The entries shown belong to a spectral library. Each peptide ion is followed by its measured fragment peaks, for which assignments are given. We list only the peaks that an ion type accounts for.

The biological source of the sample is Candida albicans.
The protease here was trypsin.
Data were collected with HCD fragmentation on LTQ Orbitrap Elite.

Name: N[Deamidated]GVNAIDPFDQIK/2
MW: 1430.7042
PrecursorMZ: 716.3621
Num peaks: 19
101.072 28 imm. Q
120.082 96 imm. F
129.103 38 y1-H2O
130.087 20 y1-NH3
147.114 39 y1
173.057 15 b2
244.131 17 a3
260.198 12 y2
272.126 17 b3
360.155 16 int DPF
369.142 24 b4-NH3
440.180 18 b5-NH3
457.207 23 b5
488.214 24 int PFDQ
503.286 13 y4
747.408 100 y6
862.435 39 y7
975.521 29 y8
1046.562 16 y9
Estimated probability: 95%

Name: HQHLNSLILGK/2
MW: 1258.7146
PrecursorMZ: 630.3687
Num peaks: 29
101.072 26 imm. Q
110.072 100 imm. H
129.103 64 y1-H2O
130.087 27 y1-NH3
147.114 53 y1
186.125 15 y2-H2O
201.124 8 int SL
204.136 77 y2
248.115 10 b2-H2O
249.099 34 b2-NH3
251.151 8 int HL
266.126 49 b2
315.167 8 int LNS
317.220 51 y3
350.172 14 b6-H2O(2+)
359.177 26 b6(2+)
385.176 16 b3-H2O
406.714 19 b7-H2O(2+)
415.720 19 b7(2+)
472.263 9 b8(2+)
699.332 8 b6-H2O
717.347 8 b6
744.469 8 y7
802.439 8 a7
812.421 16 b7-H2O
830.431 25 b7
857.550 9 y8
943.518 22 b8
994.611 27 y9
Estimated probability: 99%

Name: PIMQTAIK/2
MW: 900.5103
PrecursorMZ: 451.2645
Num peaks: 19
101.072 8 imm. Q
104.054 8 imm. M
129.103 25 y1-H2O
130.087 25 y1-NH3
147.114 30 y1
183.150 100 a2
211.145 34 b2
242.189 3 y2-H2O
260.198 11 y2
286.178 5 int TAI
331.235 7 y3
343.145 9 int MQT-H2O
361.155 5 int MQT
432.196 8 int MQTA
432.284 10 y4
560.341 5 y5
571.293 5 b5
691.385 42 y6
804.471 16 y7
Estimated probability: 99%